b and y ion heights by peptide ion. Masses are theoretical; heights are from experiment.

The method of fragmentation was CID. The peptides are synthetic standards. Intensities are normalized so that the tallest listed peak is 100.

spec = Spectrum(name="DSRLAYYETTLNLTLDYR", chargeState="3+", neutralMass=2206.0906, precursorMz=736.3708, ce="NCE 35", peaks=[(227.108, 1.7, "y3^2"), (334.174, 1.7, "y5^2"), (338.182, 29.3, "y2"), (359.167, 1.7, "b3"), (435.211, 3.4, "b7^2"), (447.738, 5.2, "y7^2"), (453.209, 37.9, "y3"), (472.251, 5.2, "b4"), (499.733, 1.7, "b8^2"), (504.280, 5.2, "y8^2"), (543.289, 8.6, "b5"), (550.256, 13.8, "b9^2"), (554.803, 6.9, "y9^2"), (566.293, 53.5, "y4"), (600.780, 17.2, "b10^2"), (605.327, 8.6, "y10^2"), (657.322, 25.9, "b11^2"), (667.341, 81.1, "y5"), (669.849, 17.2, "y11^2"), (706.352, 46.6, "b6"), (714.344, 100.0, "b12^2"), (751.380, 3.4, "y12^2"), (770.886, 87.9, "b13^2"), (780.425, 27.6, "y6"), (821.410, 39.6, "b14^2"), (832.912, 5.2, "y13^2"), (868.430, 8.6, "y14^2"), (869.415, 55.2, "b7"), (877.952, 20.7, "b15^2"), (894.468, 63.8, "y7"), (924.973, 6.9, "y15^2"), (935.465, 39.6, "b16^2"), (998.458, 17.2, "b8"), (1003.023, 5.2, "y16^2"), (1007.552, 15.5, "y8"), (1016.997, 25.9, "b17^2"), (1046.539, 3.4, "y17^2"), (1099.505, 6.9, "b9"), (1108.600, 3.4, "y9"), (1200.553, 10.3, "b10"), (1209.647, 5.2, "y10"), (1313.637, 1.7, "b11")])

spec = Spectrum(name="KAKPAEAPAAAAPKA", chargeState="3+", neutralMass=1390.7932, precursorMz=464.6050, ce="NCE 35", peaks=[(200.139, 2.0, "b2"), (218.150, 2.0, "y2"), (313.187, 3.0, "b6^2"), (315.203, 17.0, "y3"), (328.234, 2.0, "b3"), (348.706, 100.0, "y8^2"), (384.224, 12.0, "y9^2"), (386.240, 12.0, "y4"), (397.232, 15.0, "b8^2"), (425.287, 3.0, "b4"), (432.751, 16.0, "b9^2"), (448.745, 3.0, "y10^2"), (457.277, 14.0, "y5"), (468.269, 1.0, "b10^2"), (496.324, 3.0, "b5"), (503.788, 11.0, "b11^2"), (528.314, 29.0, "y6"), (532.790, 6.0, "y12^2"), (539.306, 14.0, "b12^2"), (587.833, 4.0, "b13^2"), (596.838, 5.0, "y13^2"), (599.351, 17.0, "y7"), (625.367, 7.0, "b6"), (632.356, 20.0, "y14^2"), (651.880, 1.0, "b14^2"), (696.404, 70.0, "y8"), (767.441, 5.0, "y9")])

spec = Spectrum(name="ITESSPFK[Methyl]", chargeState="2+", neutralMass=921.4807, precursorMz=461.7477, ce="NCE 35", peaks=[(215.139, 34.0, "b2"), (308.197, 1.0, "y2"), (344.182, 2.0, "b3"), (354.682, 1.0, "y6^2"), (405.250, 15.0, "y3"), (431.214, 4.0, "b4"), (492.282, 8.0, "y4"), (518.246, 1.0, "b5"), (579.314, 25.0, "y5"), (708.356, 100.0, "y6"), (809.404, 25.0, "y7")])

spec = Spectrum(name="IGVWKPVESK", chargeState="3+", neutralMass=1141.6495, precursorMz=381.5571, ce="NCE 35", peaks=[(171.113, 6.0, "b2"), (234.145, 5.0, "y2"), (270.181, 2.0, "b3"), (280.158, 5.0, "y5^2"), (292.681, 1.0, "b5^2"), (344.205, 1.0, "y6^2"), (363.187, 2.0, "y3"), (437.245, 18.0, "y7^2"), (455.263, 2.0, "b8^2"), (456.261, 2.0, "b4"), (486.779, 37.0, "y8^2"), (515.290, 100.0, "y9^2"), (559.309, 5.0, "y5")])

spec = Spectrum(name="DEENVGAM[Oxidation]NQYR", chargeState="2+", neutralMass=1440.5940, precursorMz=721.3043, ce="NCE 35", peaks=[(245.077, 2.0, "b2"), (338.182, 7.0, "y2"), (374.119, 3.0, "b3"), (466.241, 3.0, "y3"), (477.727, 1.0, "y8^2"), (488.162, 8.0, "b4"), (534.748, 3.0, "y9^2"), (580.284, 10.0, "y4"), (587.231, 48.0, "b5"), (599.269, 11.0, "y10^2"), (644.252, 4.0, "b6"), (663.791, 6.0, "y11^2"), (727.319, 8.0, "y5"), (798.356, 12.0, "y6"), (855.378, 100.0, "y7"), (862.325, 3.0, "b8"), (954.446, 14.0, "y8"), (976.368, 1.0, "b9"), (1068.489, 8.0, "y9"), (1104.426, 5.0, "b10"), (1197.532, 1.0, "y10"), (1267.490, 4.0, "b11")])

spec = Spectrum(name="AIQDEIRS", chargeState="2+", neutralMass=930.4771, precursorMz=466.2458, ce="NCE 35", peaks=[(185.128, 23.0, "b2"), (262.151, 21.0, "y2"), (313.187, 20.0, "b3"), (374.185, 100.0, "y6^2"), (375.235, 17.0, "y3"), (413.725, 72.0, "b7^2"), (428.214, 5.0, "b4"), (430.727, 13.0, "y7^2"), (504.278, 9.0, "y4"), (557.257, 11.0, "b5"), (619.305, 46.0, "y5"), (670.341, 11.0, "b6"), (747.363, 67.0, "y6"), (826.442, 4.0, "b7")])